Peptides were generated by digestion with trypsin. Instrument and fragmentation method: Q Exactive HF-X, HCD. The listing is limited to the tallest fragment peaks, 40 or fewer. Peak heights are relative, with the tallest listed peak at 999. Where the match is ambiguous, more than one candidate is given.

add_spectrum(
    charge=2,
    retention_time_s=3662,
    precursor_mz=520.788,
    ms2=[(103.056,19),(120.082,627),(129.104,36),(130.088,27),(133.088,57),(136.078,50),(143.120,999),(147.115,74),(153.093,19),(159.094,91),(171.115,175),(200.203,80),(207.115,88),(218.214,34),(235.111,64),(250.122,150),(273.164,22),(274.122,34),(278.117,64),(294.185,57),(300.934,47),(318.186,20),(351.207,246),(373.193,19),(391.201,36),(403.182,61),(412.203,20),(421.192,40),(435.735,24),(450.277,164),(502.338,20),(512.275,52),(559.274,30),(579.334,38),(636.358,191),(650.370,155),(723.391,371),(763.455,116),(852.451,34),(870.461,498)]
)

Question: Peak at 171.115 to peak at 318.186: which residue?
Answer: The step is 147.071; phenylalanine (F) has residue mass 147.068 and matches it.

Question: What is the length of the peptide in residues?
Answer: Its length is 9 residues.

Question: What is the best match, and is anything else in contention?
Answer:
1. GIFSWVGFK [confident]

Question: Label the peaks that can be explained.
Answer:
y1: 147.12
y2: 294.19
y3: 351.21
y4: 450.28
y5: 636.36
y6: 723.39
y7: 870.46
y7²⁺: 435.74
b2: 171.12
b3: 318.19
y1-H2O: 129.10
y1-NH3: 130.09
y7-H2O: 852.45
a2: 143.12
parent-NH3²⁺: 512.28
FS-CO internal: 207.12
FS internal: 235.11
SW internal: 274.12
SWV internal: 373.19
FSW-H2O internal: 403.18
FSW internal: 421.19
Imm-F: 120.08
Imm-W: 159.09